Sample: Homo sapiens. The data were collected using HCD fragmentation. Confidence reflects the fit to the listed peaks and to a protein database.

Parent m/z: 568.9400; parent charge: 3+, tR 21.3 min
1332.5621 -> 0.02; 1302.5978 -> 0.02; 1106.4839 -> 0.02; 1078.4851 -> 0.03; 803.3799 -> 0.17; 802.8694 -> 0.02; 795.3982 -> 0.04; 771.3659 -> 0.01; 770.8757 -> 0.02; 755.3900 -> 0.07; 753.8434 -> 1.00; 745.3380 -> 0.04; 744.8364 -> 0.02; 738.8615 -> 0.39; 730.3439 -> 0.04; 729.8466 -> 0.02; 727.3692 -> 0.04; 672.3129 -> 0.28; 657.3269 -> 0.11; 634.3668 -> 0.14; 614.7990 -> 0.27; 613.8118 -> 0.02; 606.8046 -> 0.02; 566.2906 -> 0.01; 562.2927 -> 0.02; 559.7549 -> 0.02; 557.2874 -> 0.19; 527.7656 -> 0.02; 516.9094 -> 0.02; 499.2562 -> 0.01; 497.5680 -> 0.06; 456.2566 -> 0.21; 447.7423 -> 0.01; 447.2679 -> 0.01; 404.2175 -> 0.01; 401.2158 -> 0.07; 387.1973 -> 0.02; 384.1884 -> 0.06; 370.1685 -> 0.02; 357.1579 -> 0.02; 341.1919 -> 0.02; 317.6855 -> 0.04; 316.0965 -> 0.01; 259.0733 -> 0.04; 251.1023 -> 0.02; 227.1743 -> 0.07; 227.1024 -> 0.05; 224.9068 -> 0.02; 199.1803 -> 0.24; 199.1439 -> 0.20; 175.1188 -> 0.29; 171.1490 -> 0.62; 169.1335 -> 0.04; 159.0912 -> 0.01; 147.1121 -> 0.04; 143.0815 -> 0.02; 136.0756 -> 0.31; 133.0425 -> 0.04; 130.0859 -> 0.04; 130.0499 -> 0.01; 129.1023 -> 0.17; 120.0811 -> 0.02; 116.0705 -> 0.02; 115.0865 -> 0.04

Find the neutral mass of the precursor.
(m/z − 1.00728) × 3 = 1703.798 Da.

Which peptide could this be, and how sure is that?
{"VVYDDSDRPSGIPER": 0.90}

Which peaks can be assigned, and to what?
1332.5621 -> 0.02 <?>; 1302.5978 -> 0.02 <?>; 1106.4839 -> 0.02 <?>; 1078.4851 -> 0.03 <?>; 803.3799 -> 0.17 <y14^2>; 802.8694 -> 0.02 <?>; 795.3982 -> 0.04 <?>; 771.3659 -> 0.01 <?>; 770.8757 -> 0.02 <?>; 755.3900 -> 0.07 <?>; 753.8434 -> 1.00 <y13^2>; 745.3380 -> 0.04 <y13-NH3^2>; 744.8364 -> 0.02 <y13-H2O^2>; 738.8615 -> 0.39 <?>; 730.3439 -> 0.04 <?>; 729.8466 -> 0.02 <?>; 727.3692 -> 0.04 <?>; 672.3129 -> 0.28 <y12^2>; 657.3269 -> 0.11 <?>; 634.3668 -> 0.14 <?>; 614.7990 -> 0.27 <y11^2>; 613.8118 -> 0.02 <?>; 606.8046 -> 0.02 <?>; 566.2906 -> 0.01 <?>; 562.2927 -> 0.02 <?>; 559.7549 -> 0.02 <?>; 557.2874 -> 0.19 <y10^2>; 527.7656 -> 0.02 <?>; 516.9094 -> 0.02 <?>; 499.2562 -> 0.01 <?>; 497.5680 -> 0.06 <?>; 456.2566 -> 0.21 <y8^2>; 447.7423 -> 0.01 <y8-NH3^2>; 447.2679 -> 0.01 <?>; 404.2175 -> 0.01 <?>; 401.2158 -> 0.07 <y3>; 387.1973 -> 0.02 <?>; 384.1884 -> 0.06 <y3-NH3>; 370.1685 -> 0.02 <?>; 357.1579 -> 0.02 <?>; 341.1919 -> 0.02 <int RPS>; 317.6855 -> 0.04 <?>; 316.0965 -> 0.01 <?>; 259.0733 -> 0.04 <?>; 251.1023 -> 0.02 <?>; 227.1743 -> 0.07 <?>; 227.1024 -> 0.05 <int PE>; 224.9068 -> 0.02 <?>; 199.1803 -> 0.24 <?>; 199.1439 -> 0.20 <b2>; 175.1188 -> 0.29 <y1>; 171.1490 -> 0.62 <a2>; 169.1335 -> 0.04 <?>; 159.0912 -> 0.01 <?>; 147.1121 -> 0.04 <?>; 143.0815 -> 0.02 <?>; 136.0756 -> 0.31 <immonium Y>; 133.0425 -> 0.04 <?>; 130.0859 -> 0.04 <?>; 130.0499 -> 0.01 <?>; 129.1023 -> 0.17 <?>; 120.0811 -> 0.02 <?>; 116.0705 -> 0.02 <?>; 115.0865 -> 0.04 <?>

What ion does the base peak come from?
The ion y13^2 accounts for m/z 753.8434: the last 13 residues (YDDSDRPSGIPER), charge 2+.

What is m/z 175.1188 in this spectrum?
Peak m/z 175.1188 -> y1: the last residue (R), charge 1+.